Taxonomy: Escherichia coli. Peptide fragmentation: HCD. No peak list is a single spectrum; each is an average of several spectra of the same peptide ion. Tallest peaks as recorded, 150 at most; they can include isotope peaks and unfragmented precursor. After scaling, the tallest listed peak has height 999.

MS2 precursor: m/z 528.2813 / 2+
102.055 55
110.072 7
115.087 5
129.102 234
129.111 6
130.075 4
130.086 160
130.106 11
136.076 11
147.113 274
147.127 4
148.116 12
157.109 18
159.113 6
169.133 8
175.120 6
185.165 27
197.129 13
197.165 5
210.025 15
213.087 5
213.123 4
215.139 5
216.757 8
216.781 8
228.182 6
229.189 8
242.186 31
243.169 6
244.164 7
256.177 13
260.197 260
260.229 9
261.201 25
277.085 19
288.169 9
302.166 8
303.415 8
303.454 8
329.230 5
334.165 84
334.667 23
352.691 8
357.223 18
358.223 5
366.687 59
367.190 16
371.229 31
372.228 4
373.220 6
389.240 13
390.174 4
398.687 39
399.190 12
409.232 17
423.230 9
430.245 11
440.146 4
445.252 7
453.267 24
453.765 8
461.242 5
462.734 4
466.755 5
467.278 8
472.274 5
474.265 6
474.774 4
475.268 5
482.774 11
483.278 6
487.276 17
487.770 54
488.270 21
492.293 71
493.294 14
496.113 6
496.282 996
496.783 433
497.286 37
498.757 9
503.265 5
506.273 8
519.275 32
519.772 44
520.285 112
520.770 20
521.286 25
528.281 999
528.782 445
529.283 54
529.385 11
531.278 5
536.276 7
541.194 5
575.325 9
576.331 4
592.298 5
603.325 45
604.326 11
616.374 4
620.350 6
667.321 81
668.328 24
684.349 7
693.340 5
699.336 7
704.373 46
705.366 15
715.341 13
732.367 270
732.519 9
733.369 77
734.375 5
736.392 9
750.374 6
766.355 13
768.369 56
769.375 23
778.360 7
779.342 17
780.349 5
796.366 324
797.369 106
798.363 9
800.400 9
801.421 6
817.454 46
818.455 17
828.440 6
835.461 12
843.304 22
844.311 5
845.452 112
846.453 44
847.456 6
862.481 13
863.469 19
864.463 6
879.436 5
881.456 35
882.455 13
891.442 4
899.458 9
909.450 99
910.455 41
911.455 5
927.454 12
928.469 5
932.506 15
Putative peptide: RVTYM(+15.99)ELK (prob. 99%)
Modified residues: oxidation on M5 | Molecular formula: C46H78N12O14S | Explained intensity: 87% | Backbone bonds with an ion: 7 of 7
Peak labels: 102.055 is Imm-E; 129.102 is y1-H2O; 129.111 is Imm-R; 130.086 is y1-NH3; 136.076 is Imm-Y; 147.113 is y1; 148.116 is y1 M+1; 228.182 is a2; 242.186 is y2-H2O; 243.169 is y2-NH3; 256.177 is b2; 260.197 is y2; 261.201 is y2 M+1; 277.085 is int(M(+15.99)E); 329.230 is a3; 334.165 is b5 2+; 334.667 is b5 2+ M+1; 357.223 is b3; 358.223 is b3 M+1; 371.229 is y3-H2O; 372.228 is y3-H2O M+1; 389.240 is y3; 390.174 is b6-NH3 2+; 398.687 is b6 2+; 399.190 is b6 2+ M+1; 440.146 is int(YM(+15.99)E); 472.274 is y4-CH4SO; 492.293 is a4; 493.294 is a4 M+1; 496.282 is prec-CH4SO 2+; 496.783 is prec-CH4SO 2+ M+1; 497.286 is prec-CH4SO 2+ M+2; 503.265 is b4-NH3; 519.275 is prec-H2O 2+; 519.772 is prec-NH3 2+; 520.285 is b4; 521.286 is b4 M+1; 528.281 is prec 2+; 528.782 is prec 2+ M+1; 529.283 is prec 2+ M+2; 536.276 is y4; 541.194 is int(TYM(+15.99)E); 603.325 is b5-CH4SO; 604.326 is b5-CH4SO M+1; 667.321 is b5; 668.328 is b5 M+1; 699.336 is y5; 732.367 is b6-CH4SO; 733.369 is b6-CH4SO M+1; 734.375 is b6-CH4SO M+2; 736.392 is y6-CH4SO; 768.369 is a6; 769.375 is a6 M+1; 778.360 is b6-H2O; 779.342 is b6-NH3; 780.349 is b6-NH3 M+1; 796.366 is b6; 797.369 is b6 M+1; 798.363 is b6 M+2; 835.461 is y7-CH4SO; 845.452 is b7-CH4SO; 846.453 is b7-CH4SO M+1; 847.456 is b7-CH4SO M+2; 881.456 is a7; 882.455 is a7 M+1; 891.442 is b7-H2O; 899.458 is y7; 909.450 is b7; 910.455 is b7 M+1; 911.455 is b7 M+2